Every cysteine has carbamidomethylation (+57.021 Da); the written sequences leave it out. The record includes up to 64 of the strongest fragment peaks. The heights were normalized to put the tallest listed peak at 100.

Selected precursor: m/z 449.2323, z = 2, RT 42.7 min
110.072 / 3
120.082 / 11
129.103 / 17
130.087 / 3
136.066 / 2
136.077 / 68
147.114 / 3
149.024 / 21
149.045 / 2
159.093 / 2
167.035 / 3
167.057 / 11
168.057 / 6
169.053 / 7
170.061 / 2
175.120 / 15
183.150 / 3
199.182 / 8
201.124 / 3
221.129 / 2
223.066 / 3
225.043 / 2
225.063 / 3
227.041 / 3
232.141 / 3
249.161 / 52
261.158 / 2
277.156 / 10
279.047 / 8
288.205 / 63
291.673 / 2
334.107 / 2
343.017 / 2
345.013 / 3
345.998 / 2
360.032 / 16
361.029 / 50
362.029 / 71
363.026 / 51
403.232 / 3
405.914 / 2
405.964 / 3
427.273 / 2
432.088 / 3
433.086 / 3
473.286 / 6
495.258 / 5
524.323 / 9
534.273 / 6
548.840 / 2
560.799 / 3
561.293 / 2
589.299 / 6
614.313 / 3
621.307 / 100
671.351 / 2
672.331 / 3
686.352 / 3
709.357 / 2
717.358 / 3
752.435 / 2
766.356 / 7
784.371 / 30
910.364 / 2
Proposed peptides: {"LYSMDLR": 0.99}
Molecular formula: C39H64N10O12S | Share of listed intensity explained: 47% | Bonds covered: 6 of 6 | Protein: Chromobox protein homolog 7 (CBX7, O95931) | Taxon: Homo sapiens | Order not shown by the fragments: none
Explained peaks: 175.120 -> y1 | 288.205 -> y2 | 403.232 -> y3 | 534.273 -> y4 | 621.307 -> y5 | 784.371 -> y6 | 277.156 -> b2 | 766.356 -> y6-H2O | 249.161 -> a2 | 334.107 -> SMD internal | 136.077 -> Y immonium

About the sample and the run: Taxonomy: Homo sapiens. Peptides were generated by digestion with trypsin. Tandem mass spectra were obtained by HCD.